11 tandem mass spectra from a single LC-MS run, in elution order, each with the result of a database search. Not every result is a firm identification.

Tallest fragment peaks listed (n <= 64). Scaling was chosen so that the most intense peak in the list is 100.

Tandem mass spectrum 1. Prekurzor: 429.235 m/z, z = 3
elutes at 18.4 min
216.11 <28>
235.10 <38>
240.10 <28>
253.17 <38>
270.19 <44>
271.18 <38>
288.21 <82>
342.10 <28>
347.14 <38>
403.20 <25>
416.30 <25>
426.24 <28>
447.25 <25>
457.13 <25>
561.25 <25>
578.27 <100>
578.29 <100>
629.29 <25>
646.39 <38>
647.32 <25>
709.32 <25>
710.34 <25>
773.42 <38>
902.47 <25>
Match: no peptide assigned

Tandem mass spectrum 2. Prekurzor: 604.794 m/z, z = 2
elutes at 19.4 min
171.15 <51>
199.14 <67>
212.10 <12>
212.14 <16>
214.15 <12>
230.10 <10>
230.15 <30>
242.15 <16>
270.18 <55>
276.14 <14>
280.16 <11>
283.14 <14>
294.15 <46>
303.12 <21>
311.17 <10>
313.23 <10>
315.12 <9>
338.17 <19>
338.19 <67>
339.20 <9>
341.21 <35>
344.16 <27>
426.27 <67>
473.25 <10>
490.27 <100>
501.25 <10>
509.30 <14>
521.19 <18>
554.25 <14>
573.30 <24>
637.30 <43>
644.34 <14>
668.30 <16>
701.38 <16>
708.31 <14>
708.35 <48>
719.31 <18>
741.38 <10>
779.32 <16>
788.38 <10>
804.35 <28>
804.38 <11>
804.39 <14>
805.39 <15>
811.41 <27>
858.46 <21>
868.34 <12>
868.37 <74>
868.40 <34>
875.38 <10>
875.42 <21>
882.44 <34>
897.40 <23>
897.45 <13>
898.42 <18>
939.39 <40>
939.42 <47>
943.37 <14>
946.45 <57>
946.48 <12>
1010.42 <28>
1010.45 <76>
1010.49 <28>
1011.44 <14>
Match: VVAAC(+57.02)AM(+15.99)PVM(+15.99)K [confident, 99%]
Peak identities: a2 (171.15); b2 (199.14); y2-64 (230.15); internal VAA (242.15); b3 (270.18); y2-18 (276.14); y2 (294.15); internal AAC(+57.02) (303.12); b4 (341.21); internal M(+15.99)PV (344.16); y4-64 (426.27); y4-17 (473.25); y4 (490.27); b5 (501.25); b6-18 (554.25); y5-64 (573.30); y5 (637.30); y6-64 (644.34); y6 (708.35); b7 (719.31); y7-64 (804.38); y7 (868.37); y8-64 (875.42); b9-18 (897.45); y8 (939.42); y9-64 (946.45); y9 (1010.45); y9 iso1 (1011.44)

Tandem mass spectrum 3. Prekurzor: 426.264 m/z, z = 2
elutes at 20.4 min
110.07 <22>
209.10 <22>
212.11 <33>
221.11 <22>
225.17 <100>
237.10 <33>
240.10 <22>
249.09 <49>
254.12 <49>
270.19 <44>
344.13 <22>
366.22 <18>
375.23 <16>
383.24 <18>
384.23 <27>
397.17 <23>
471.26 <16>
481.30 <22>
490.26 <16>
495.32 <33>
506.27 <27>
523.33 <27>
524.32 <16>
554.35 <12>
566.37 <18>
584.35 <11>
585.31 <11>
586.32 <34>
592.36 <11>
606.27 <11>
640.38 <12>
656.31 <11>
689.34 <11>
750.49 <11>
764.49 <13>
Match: no reliable match

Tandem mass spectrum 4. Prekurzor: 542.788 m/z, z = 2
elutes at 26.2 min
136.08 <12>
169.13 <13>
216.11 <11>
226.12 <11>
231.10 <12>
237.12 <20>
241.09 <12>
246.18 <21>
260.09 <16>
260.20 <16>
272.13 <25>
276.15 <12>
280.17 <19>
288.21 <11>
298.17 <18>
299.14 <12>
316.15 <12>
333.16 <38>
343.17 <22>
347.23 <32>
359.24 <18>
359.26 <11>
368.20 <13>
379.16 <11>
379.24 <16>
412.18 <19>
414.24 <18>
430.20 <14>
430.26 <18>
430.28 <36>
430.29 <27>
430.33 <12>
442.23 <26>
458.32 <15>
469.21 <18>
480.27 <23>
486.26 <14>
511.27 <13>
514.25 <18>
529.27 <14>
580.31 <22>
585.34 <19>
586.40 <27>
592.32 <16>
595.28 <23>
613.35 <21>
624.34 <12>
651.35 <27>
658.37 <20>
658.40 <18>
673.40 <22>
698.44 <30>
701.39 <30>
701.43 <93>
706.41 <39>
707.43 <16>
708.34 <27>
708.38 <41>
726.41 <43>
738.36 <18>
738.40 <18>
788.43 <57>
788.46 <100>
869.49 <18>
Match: GGTYYPVTVK [leaning, 75%]
Peak identities: y2 (246.18); y3 (347.23); b4 (379.16); y6 (706.41); b7 (738.36); y7 (869.49)

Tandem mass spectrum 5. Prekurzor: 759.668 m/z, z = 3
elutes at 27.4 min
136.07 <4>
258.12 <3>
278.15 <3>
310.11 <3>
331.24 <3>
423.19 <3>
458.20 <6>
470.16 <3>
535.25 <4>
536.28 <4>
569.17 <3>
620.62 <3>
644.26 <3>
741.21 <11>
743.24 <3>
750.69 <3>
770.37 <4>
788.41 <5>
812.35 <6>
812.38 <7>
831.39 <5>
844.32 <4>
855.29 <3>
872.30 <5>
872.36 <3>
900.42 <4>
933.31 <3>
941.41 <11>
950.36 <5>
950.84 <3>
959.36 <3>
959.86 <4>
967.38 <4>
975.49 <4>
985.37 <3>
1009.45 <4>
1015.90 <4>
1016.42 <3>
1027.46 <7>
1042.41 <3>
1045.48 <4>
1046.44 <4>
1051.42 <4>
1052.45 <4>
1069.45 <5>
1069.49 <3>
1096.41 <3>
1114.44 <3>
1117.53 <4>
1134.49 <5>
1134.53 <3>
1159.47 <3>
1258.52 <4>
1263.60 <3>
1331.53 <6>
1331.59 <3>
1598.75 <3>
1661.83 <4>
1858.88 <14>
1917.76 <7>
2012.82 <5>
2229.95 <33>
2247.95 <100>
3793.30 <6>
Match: LGTQPDSASSTYQENYEQMK [fairly confident, 90%]
Peak identities: imm Y (136.07); y2 (278.15); y4 (535.25); b8 (770.37); y6 (812.35); y7 (941.41); b11-18 (1027.46); b11 (1045.48); y8-18 (1051.42); y8-17 (1052.45); y8 (1069.45)

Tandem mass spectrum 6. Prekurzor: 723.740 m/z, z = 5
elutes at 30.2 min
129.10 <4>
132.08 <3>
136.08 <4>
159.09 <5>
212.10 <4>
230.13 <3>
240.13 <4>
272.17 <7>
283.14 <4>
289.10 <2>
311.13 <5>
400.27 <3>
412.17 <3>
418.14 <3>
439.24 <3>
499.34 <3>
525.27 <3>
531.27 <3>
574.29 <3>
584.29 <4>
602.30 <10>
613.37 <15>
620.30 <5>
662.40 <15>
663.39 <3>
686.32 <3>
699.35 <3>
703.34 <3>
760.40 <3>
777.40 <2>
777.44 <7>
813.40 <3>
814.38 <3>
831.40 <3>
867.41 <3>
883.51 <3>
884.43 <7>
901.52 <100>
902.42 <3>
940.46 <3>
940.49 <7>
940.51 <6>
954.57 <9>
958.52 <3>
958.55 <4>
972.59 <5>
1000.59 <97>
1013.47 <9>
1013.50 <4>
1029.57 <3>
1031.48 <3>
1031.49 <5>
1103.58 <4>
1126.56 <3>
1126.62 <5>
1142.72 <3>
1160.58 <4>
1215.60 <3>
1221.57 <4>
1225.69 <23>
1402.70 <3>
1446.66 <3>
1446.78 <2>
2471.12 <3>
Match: EAQKYPNAELAWC(+57.02)QEEHKNQGYYDYVKPR [confident, 99%]
Peak identities: imm Y (136.08); imm W (159.09); y2 (272.17); internal PNA (283.14); b3-18 (311.13); y3 (400.27); internal C(+57.02)QE (418.14); b4-18 (439.24); y4 (499.34); internal PNAEL (525.27); b5-18 (602.30); b5 (620.30); y5 (662.40); b6-18 (699.35); y6-17 (760.40); y6 (777.44); b7-18 (813.40); b7-17 (814.38); b7 (831.40); b8-18 (884.43); b8 (902.42); y7 (940.49); b9-18 (1013.47); b9 (1031.48); b10-18 (1126.56); y9 (1160.58); b11 (1215.60); y11 (1402.70); y19 (2471.12)

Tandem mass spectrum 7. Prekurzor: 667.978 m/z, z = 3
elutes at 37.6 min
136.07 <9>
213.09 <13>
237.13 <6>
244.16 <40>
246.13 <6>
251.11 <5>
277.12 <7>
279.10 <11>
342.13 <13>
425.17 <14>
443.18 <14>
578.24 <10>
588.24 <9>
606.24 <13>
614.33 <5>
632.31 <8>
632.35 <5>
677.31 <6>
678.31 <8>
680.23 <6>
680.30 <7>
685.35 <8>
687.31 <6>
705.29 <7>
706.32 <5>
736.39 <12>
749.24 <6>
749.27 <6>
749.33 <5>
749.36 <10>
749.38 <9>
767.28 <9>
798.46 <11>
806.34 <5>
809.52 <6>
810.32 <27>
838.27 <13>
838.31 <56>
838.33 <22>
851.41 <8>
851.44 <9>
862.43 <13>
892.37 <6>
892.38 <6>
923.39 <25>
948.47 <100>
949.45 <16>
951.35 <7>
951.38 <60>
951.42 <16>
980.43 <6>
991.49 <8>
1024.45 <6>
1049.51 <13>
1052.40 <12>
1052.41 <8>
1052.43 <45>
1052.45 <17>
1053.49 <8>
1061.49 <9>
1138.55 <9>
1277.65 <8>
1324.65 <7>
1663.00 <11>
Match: YDLLC(+57.02)LYYHEPVSSDK [fairly confident, 90%]
Peak identities: imm Y (136.07); b2 (279.10); y6-18 (614.33); y6 (632.31); y12^2 (749.33); y14^2 (862.43); y9 (1061.49)

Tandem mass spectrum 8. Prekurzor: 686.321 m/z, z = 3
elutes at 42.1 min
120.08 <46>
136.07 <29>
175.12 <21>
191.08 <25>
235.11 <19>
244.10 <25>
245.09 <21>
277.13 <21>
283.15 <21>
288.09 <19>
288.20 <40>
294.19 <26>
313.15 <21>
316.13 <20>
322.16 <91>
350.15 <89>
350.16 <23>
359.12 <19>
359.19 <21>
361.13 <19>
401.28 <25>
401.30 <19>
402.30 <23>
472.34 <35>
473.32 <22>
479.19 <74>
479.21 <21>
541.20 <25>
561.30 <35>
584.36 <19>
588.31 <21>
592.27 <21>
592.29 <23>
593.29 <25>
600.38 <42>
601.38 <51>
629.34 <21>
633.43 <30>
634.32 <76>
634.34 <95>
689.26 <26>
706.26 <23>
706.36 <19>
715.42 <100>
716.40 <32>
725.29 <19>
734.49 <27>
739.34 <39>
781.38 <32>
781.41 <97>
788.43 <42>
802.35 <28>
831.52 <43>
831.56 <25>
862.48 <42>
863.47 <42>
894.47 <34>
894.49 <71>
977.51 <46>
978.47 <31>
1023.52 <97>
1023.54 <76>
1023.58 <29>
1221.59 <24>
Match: unidentified

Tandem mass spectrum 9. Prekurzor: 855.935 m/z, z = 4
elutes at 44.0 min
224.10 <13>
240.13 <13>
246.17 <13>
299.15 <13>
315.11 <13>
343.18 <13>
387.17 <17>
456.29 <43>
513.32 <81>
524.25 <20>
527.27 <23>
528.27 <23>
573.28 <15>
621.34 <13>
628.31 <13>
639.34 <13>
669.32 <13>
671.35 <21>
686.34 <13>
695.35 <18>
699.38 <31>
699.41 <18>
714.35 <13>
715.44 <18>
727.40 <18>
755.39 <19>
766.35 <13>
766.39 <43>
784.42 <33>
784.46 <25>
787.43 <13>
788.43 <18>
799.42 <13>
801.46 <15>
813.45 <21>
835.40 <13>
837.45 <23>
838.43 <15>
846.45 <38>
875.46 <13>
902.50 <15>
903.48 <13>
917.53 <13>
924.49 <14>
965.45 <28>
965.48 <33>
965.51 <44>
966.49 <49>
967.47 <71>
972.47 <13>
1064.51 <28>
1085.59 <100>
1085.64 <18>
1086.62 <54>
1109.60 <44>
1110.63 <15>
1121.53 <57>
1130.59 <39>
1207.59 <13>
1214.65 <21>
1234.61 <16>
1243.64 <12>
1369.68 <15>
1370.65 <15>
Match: LPGC(+57.02)VPAAAQPGSYPALSAQAAQEPAAFWGPLAR [fairly confident, 90%]
Peak identities: internal PAA (240.13); y2 (246.17); internal PGC(+57.02) (315.11); y4 (456.29); y5 (513.32); b5 (527.27); internal PAAFW (573.28); b7 (695.35); y6 (699.38); b8 (766.39); b9 (837.45); y7 (846.45); y8 (917.53); b10 (965.48); y10 (1085.59); y11 (1214.65); b14 (1369.68)

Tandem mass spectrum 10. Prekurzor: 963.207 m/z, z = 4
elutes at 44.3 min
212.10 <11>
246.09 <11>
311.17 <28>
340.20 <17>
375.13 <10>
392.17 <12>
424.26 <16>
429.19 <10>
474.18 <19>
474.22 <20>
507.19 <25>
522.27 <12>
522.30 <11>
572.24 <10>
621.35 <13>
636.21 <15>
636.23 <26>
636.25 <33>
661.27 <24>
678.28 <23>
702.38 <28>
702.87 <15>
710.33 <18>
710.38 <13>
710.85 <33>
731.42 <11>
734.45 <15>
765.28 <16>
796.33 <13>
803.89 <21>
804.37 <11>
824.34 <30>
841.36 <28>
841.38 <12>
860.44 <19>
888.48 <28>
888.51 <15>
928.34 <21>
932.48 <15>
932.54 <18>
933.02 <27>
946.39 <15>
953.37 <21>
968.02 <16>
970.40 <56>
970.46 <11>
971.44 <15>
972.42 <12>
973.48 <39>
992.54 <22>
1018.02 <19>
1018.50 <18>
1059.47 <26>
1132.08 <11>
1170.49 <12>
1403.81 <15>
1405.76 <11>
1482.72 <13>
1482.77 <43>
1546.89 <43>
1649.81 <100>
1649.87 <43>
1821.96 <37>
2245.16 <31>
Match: MNEVGFYEPFM(+15.99)DEPNVIPNKPYTEEELVEFVK [fairly confident, 90%]
Peak identities: b2 (246.09); y5^2 (311.17); internal PNK (340.20); b3 (375.13); internal PNVI (424.26); b4 (474.22); internal PFM(+15.99)D (507.19); y4 (522.30); y5 (621.35); internal PFM(+15.99)DE (636.23); b6-17 (661.27); b6 (678.28); y6 (734.45); b7-17 (824.34); b7 (841.36); b8-17 (953.37); y16^2 (968.02); b8 (970.40); y8 (992.54); y12 (1482.72); y15 (1821.96); y19 (2245.16)

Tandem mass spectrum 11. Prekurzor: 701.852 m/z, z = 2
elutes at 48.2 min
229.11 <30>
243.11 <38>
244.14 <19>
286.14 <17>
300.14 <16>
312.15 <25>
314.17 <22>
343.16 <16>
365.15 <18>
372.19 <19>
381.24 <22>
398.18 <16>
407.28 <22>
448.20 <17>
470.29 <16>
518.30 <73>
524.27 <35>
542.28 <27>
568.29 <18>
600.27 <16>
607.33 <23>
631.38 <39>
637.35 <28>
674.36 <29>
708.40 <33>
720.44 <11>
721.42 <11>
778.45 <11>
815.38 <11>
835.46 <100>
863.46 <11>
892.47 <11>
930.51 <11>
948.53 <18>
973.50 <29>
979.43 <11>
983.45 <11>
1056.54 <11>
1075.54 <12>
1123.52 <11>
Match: not identified

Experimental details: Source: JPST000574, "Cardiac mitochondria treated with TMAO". Species sampled: Mus musculus. The sample: run type: fraction series; material: cardiac mitochondria; extract: SDS-PAGE in-gel tryptic digest. The proteins underwent trypsin digestion. The experiment used TripleTOF 5600 as its mass spectrometer.